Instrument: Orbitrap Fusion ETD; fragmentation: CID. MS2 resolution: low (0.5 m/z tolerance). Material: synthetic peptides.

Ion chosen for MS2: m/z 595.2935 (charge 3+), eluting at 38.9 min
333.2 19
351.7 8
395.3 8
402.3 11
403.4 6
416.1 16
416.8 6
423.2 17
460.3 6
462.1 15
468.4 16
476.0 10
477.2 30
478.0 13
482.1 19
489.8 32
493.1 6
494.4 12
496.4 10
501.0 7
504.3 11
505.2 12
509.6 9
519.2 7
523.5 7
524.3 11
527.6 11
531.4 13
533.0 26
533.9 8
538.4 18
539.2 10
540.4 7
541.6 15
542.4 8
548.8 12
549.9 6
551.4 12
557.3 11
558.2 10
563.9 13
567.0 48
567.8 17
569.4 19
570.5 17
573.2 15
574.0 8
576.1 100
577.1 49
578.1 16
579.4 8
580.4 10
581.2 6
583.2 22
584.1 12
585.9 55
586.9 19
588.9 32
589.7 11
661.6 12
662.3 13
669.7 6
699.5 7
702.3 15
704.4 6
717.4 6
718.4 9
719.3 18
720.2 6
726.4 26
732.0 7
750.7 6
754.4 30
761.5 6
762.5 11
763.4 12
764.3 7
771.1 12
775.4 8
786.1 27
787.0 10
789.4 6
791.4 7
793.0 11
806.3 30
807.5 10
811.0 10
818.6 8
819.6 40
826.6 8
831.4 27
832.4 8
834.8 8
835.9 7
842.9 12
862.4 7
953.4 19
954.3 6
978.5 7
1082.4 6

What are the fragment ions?
y2 at 333.2 | y5 at 719.3 | y6 at 806.3 | y7 at 953.4 | y7^2+ at 477.2 | y8 at 1082.4 | b6 at 702.3 | b7 at 831.4 | b7^2+ at 416.1 | b8 at 978.5 | b8^2+ at 489.8 | b12^2+ at 726.4 | b13^2+ at 819.6 | y4-H2O at 573.2 | y6-NH3 at 789.4 | y5 M+1 at 720.2 | y6 M+1 at 807.5 | b7 M+1 at 832.4 | y7 M+1 at 954.3

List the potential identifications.
FRDVAIEFSQEEWK, 0.99

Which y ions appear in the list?
y2, y5, y6, y7 and y8.